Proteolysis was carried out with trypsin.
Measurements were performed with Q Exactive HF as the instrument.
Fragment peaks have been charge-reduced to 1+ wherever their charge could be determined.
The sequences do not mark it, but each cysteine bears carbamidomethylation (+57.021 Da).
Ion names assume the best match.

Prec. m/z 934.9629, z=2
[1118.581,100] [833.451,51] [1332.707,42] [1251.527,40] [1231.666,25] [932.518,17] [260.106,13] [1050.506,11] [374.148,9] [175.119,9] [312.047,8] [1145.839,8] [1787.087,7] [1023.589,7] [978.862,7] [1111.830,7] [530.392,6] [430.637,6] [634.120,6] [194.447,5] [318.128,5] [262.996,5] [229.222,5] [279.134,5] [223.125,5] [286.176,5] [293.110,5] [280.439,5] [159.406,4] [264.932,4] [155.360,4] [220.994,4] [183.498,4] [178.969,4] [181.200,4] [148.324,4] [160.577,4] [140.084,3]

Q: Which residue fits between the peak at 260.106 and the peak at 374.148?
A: Between the peaks lies a gap of 114.042, matching asparagine (N), for which the residue mass is 114.043.

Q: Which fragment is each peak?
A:
175.119 → y1
833.451 → y7
932.518 → y8
1118.581 → y10
1231.666 → y11
1332.707 → y12
260.106 → b2
374.148 → b3

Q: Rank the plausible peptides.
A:
1. QMNYTIGEVPISFVDR (99%)

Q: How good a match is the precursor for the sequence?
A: The m/z calculates to 934.9642, so the error is -1.4 ppm.

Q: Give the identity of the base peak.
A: The signal at m/z 1118.581 is annotated y10: the last 10 residues (GEVPISFVDR), charge 1+.